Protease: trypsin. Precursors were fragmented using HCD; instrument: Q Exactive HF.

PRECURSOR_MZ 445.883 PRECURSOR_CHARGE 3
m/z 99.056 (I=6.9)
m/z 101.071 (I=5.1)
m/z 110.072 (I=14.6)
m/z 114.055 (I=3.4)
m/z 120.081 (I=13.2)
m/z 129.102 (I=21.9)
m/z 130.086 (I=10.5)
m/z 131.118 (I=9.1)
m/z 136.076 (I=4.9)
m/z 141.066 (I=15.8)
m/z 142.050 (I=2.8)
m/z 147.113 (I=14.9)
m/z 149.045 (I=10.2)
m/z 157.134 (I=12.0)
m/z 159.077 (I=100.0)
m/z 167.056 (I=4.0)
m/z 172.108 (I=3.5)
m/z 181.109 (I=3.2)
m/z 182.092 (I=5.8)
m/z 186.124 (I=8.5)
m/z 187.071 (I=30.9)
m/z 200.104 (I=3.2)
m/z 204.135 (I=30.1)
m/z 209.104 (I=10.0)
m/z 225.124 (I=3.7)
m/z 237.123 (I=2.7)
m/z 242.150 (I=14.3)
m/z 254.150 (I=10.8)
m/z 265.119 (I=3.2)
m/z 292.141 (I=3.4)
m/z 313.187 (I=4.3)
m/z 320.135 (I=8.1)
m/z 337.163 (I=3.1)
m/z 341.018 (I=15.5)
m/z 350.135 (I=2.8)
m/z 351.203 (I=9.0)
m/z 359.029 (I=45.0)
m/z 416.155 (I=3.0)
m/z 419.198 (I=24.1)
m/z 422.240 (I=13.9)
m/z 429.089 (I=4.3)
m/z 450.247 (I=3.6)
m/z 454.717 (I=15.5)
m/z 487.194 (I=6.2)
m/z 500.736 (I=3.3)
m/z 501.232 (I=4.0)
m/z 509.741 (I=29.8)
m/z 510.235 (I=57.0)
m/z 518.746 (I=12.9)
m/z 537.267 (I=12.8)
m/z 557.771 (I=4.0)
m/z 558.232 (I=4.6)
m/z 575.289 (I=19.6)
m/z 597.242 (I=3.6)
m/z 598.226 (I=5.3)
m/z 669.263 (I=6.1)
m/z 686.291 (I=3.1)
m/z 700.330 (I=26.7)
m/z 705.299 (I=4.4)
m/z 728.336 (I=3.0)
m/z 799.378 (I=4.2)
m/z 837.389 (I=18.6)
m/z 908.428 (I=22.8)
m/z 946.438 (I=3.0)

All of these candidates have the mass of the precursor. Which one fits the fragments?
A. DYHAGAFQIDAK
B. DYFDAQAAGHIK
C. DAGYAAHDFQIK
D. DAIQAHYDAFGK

D, that is, DAIQAHYDAFGK. Tally of matched b and y ions: 3 for A, 1 for B, 4 for C and 14 for D.

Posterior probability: 99%
Peak labels:
immonium Q	101.071
immonium H	110.072
immonium F	120.081
y1-18	129.102
y1-17	130.086
immonium Y	136.076
y1	147.113
a2	159.077
int(QA-28)	172.108
int(AH-28)	181.109
y2-18	186.124
b2	187.071
int(QA)	200.104
y2	204.135
int(AH)	209.104
int(IQ)	242.150
int(AIQ)	313.187
int(QAH)	337.163
int(YDA)	350.135
y3	351.203
int(HYD)	416.155
y7^2+	419.198
y4	422.240
int(IQAH)	450.247
y8^2+	454.717
int(AHYD)	487.194
y9-18^2+	509.741
y9-17^2+	510.235
y9^2+	518.746
y5	537.267
y10^2+	575.289
y6	700.330
b7	799.378
y7	837.389
y8	908.428